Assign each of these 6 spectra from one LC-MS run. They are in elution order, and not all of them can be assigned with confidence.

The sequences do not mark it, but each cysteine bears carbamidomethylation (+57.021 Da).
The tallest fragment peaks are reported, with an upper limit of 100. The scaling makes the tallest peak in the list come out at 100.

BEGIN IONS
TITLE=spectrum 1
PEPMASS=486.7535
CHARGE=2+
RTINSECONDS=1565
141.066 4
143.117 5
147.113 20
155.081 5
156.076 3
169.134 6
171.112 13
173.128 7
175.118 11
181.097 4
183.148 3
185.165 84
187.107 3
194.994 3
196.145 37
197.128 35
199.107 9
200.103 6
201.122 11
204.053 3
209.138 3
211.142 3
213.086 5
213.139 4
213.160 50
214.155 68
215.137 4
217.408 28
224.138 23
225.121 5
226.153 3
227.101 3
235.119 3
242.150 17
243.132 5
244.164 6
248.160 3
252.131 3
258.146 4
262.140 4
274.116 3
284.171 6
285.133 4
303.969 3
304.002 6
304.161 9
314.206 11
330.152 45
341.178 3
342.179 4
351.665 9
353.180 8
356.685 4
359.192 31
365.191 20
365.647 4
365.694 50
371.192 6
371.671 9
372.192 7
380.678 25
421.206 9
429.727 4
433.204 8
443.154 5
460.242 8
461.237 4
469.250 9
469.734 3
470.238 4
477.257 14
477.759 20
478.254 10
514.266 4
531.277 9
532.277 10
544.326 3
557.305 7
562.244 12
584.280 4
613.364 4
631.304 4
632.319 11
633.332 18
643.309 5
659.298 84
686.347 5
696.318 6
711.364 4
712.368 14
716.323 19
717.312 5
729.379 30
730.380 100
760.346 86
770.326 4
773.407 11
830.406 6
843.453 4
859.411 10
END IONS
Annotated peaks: {"y1": 175.118, "a2": 185.165, "b2": 213.160, "y2": 304.161, "b3": 314.206, "y5^2": 330.152, "y6-H2O^2": 371.671, "y6^2": 380.678, "y7-H2O^2": 421.206, "y3": 433.204, "y4": 562.244, "y5": 659.298, "y6": 760.346, "y7": 859.411}
First choice: LVTPEEER, probability 99%
Calculated monoisotopic mass: 971.4924 Da | Mass error: +0.1 ppm | Precursor neutral mass: 971.492 Da
Looks chimeric with: QLPTATPDK (2+), giving y1 147.113, b2 242.150, y2 262.140, y3 359.192, y4 460.242, y5 531.277, y6 632.319, y7 729.379

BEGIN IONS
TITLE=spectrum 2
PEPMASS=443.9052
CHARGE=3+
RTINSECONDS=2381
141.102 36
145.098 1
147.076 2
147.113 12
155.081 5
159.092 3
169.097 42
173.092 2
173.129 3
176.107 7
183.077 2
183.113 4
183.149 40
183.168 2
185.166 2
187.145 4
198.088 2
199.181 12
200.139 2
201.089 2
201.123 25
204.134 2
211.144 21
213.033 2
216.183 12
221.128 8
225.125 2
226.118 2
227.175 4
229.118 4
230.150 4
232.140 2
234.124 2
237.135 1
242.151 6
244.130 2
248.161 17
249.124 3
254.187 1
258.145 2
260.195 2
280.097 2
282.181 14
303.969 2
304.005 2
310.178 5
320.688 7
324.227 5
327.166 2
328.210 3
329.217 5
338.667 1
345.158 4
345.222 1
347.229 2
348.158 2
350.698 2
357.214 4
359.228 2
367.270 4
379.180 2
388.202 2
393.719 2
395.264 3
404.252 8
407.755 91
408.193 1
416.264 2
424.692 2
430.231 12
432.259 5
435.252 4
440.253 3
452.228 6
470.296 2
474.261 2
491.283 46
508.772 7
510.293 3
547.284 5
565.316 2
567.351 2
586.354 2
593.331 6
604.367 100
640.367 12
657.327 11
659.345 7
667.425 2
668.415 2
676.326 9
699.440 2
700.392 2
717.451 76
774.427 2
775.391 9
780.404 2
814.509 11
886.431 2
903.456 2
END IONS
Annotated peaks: {"y1": 147.113, "a2": 173.092, "b2-H2O": 183.077, "b2": 201.089, "y5^2": 338.667, "y6^2": 388.202, "y3": 432.259, "y7^2": 452.228, "y8^2": 508.772, "y4": 547.284, "y9^2": 565.316, "y5": 676.326, "y6": 775.391, "y7-NH3": 886.431, "y7": 903.456}
First choice: EALLQVEDERK, probability 90%
Calculated monoisotopic mass: 1328.6936 Da | Mass error: +0.1 ppm | Precursor neutral mass: 1328.694 Da
Looks chimeric with: APIISGVTK (2+), giving b2 169.097, y2 248.161, b3 282.181, y3 347.229, b4 395.264, y4 404.252, y5 491.283, y6 604.367, y7 717.451, y8 814.509

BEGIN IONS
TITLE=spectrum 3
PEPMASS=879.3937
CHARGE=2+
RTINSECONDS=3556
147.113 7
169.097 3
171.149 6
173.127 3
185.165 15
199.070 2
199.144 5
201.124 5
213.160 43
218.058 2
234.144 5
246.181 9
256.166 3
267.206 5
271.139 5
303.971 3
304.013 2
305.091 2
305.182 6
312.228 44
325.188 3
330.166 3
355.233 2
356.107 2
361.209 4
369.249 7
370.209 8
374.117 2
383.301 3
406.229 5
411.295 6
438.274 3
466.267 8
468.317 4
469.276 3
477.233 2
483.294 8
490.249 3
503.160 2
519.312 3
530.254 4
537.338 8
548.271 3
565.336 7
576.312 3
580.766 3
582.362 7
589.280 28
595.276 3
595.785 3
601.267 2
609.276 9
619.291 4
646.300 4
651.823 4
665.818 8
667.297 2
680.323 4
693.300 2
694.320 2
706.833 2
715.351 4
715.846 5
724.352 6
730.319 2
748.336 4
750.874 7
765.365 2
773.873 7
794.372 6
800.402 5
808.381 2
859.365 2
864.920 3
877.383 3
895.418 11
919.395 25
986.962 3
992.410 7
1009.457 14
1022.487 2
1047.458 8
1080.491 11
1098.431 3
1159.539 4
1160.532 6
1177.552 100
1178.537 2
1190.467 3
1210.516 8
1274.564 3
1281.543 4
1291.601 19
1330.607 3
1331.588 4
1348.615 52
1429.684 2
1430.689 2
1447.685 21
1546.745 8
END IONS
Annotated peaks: {"a2": 173.127, "b2": 201.124, "b3": 330.166, "b4": 477.233, "b5": 548.271, "y5": 693.300, "y7": 919.395, "y8": 1047.458, "y9": 1210.516, "y10": 1281.543}
First choice: SLEFAYQPETQECR, probability 90%
Calculated monoisotopic mass: 1756.7726 Da | Mass error: +0.1 ppm | Precursor neutral mass: 1756.773 Da

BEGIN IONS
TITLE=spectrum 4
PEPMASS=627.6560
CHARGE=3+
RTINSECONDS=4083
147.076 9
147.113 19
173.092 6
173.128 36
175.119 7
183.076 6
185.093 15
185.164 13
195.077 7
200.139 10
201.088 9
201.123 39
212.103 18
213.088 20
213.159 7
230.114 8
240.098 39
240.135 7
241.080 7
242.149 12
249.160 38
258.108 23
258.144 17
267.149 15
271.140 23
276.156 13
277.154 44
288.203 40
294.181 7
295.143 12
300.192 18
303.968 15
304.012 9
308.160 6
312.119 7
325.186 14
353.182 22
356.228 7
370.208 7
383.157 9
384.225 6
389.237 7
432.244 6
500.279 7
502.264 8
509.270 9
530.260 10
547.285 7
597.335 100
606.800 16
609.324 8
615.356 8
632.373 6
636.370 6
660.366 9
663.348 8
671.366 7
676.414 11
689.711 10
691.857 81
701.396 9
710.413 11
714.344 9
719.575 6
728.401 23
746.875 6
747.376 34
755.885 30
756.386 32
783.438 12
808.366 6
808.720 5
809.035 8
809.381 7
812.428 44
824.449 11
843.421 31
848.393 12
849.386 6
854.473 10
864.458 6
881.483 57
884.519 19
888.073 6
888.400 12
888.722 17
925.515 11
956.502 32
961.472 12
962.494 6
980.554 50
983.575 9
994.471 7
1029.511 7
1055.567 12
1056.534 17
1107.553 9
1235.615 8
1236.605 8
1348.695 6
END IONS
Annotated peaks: {"y1": 147.113, "a2": 230.114, "b2-H2O": 240.098, "b2-NH3": 241.080, "b2": 258.108, "y2-H2O": 258.144, "y2": 276.156, "b3-H2O": 353.182, "int. QIQ": 370.208, "y3": 389.237, "y10^2": 606.800, "y5": 609.324, "y11^2": 663.348, "y12^2": 691.857, "y13-NH3^2": 747.376, "y13^2": 755.885, "y13^2+i": 756.386, "y14^2": 812.428}
First choice: EQIQGLNDRFAGYIEK, probability 65%; else EQLQGLNDRFAGYIEK, probability 35%
These differ only by I and L, which have the same mass.
Precursor neutral mass: 1879.946 Da

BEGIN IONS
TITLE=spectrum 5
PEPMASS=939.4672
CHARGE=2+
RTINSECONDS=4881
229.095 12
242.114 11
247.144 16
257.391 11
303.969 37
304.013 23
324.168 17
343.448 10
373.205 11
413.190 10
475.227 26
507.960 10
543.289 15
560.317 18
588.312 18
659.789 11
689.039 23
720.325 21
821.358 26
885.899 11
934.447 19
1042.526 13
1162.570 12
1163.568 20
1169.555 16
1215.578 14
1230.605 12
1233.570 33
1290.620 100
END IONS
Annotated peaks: {"b2": 247.144, "b4": 475.227, "a5": 560.317, "b5": 588.312, "y7": 720.325, "y8": 821.358, "y9": 934.447, "y11": 1162.570, "y12-H2O": 1215.578, "y13": 1290.620}
First choice: VFNNIGADLLTGGESENK, probability 90%
Calculated monoisotopic mass: 1876.9167 Da | Mass error: +1.7 ppm | Precursor neutral mass: 1876.920 Da

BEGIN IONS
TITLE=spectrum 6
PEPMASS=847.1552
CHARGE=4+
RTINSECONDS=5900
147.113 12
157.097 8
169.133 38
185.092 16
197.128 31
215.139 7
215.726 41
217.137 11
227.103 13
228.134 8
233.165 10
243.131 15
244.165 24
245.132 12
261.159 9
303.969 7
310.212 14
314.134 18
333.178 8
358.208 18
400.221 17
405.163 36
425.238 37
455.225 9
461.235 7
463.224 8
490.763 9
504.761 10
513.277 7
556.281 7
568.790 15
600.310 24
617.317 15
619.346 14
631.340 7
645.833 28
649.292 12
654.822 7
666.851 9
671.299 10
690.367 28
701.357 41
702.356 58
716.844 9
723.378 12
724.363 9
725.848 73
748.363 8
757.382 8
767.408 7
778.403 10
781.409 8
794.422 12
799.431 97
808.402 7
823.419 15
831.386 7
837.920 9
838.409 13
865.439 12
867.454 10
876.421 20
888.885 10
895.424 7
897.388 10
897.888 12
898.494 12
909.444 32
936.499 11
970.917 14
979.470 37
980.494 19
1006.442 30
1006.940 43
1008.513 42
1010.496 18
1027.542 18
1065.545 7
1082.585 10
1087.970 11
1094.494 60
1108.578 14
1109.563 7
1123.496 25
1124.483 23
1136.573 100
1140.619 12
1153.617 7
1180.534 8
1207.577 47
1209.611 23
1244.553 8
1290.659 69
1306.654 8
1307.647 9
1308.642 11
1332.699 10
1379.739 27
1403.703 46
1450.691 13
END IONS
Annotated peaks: {"y1": 147.113, "y3": 333.178, "y9^2": 400.221, "y5": 461.235, "y7": 631.340, "b20^3": 671.299, "y15^2": 723.378, "y9-H2O": 781.409, "y9": 799.431, "b18-NH3^2": 888.885, "b26^3": 895.424, "b18^2": 897.388, "b18^2+i": 897.888, "y10": 898.494, "b19^2": 970.917, "b20^2": 1006.442, "b20^2+i": 1006.940, "y11": 1027.542, "b21^2": 1087.970, "b22^2": 1123.496, "y12": 1140.619, "b24^2": 1244.553}
First choice: DAAHHGPTM(ox)WAGTNSGSVFAYALEVPAAVAGGEK, probability 90%
Calculated monoisotopic mass: 3384.5833 Da | Mass error: +2.5 ppm | Precursor neutral mass: 3384.592 Da
Looks chimeric with: LFPHEVADVQPVLDMFTNQNPK (3+), giving y2 244.165, b2 261.159, y3 358.208, y5 600.310, y6 701.357, b7 794.422, b8 909.444, y8 979.470, b9 1008.513, y9 1094.494, b10 1136.573, y10 1207.577, y11 1306.654, b12 1332.699, y12 1403.703

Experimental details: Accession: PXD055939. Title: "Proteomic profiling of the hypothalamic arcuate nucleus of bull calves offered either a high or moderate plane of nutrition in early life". The biological source of the sample is Bos taurus. Tissue homogenised with beads, protein extracted and digested with the PreOmics iST kit; peptides in 3% acetonitrile/0.1% formic acid analysed by label-free nanoLC-MS/MS on an M-Class UPLC coupled to a Q Exactive HF-X; MaxQuant/Andromeda search. The sample: material: hypothalamic arcuate nucleus. Peptides were produced with trypsin as the protease. Peptides were fragmented with HCD.